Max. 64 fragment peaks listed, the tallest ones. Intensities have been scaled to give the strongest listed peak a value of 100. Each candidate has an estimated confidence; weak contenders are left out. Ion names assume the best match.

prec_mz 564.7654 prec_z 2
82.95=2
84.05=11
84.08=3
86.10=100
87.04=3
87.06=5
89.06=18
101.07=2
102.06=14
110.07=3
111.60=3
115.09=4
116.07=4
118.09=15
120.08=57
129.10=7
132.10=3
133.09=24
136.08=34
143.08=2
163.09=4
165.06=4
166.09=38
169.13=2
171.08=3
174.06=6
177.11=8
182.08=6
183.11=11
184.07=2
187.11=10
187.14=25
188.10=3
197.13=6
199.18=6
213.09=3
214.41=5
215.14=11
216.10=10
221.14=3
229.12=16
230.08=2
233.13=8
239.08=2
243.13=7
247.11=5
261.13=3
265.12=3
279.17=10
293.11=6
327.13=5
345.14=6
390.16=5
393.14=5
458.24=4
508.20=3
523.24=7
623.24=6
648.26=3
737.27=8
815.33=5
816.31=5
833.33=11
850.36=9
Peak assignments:
m/z 166.09: y1 +F
m/z 279.17: y2 +L
m/z 216.10: b2 +NT
m/z 345.14: b3 +E
m/z 508.20: b4 +Y
m/z 623.24: b5 +D
m/z 737.27: b6 +N
m/z 850.36: b7 +L
m/z 327.13: b3-H2O
m/z 833.33: b7-NH3
m/z 87.06: a1
m/z 188.10: a2
m/z 265.12: int EY-CO
m/z 293.11: int EY
m/z 393.14: int YDN
m/z 84.05: E-H2O immonium
m/z 86.10: L/I immonium
m/z 102.06: E immonium
m/z 120.08: F immonium
m/z 136.08: Y immonium
Candidates:
  NTEYDNLLF, confident
Modifications: none; Molecular formula: C51H73N11O18; Theoretical neutral mass: 1127.5135 Da; Bonds covered: 7 of 8; From protein: CREB3 regulatory factor (CREBRF, Q8IUR6); Position in protein: 557-565; Taxon: Homo sapiens; Observed mass: 1127.516 Da; Stretches of unproven order: N1-T2

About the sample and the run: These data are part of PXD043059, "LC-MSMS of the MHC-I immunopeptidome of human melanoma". The sample was sourced from Homo sapiens. The peptides were not produced by a protease digestion step. Acquired on orbitrap.